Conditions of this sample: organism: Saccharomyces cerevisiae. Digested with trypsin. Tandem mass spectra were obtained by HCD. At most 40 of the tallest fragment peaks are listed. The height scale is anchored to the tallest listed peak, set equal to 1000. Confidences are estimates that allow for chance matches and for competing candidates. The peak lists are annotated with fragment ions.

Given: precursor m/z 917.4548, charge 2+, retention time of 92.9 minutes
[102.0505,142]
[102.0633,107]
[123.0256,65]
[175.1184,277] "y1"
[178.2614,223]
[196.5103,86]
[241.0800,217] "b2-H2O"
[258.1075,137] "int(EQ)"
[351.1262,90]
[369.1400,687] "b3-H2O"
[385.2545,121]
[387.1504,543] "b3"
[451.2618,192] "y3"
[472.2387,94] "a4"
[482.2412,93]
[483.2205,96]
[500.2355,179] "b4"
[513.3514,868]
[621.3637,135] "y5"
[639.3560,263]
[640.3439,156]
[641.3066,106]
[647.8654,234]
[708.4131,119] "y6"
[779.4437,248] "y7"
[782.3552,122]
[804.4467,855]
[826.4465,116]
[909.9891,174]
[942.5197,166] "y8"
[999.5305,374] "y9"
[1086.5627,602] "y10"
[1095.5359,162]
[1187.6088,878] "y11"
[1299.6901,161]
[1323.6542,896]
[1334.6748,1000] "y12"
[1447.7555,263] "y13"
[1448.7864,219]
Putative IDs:
#1 EEQIFTSGYASAVYIR (prob. 99%)
Mods: none | Formula: C83H124N20O27 | Precursor mass error: +0.3 ppm | Neutral mass: 1832.895 Da | Order not shown by the fragments: E1-Q3, A12-V13, Y14-I15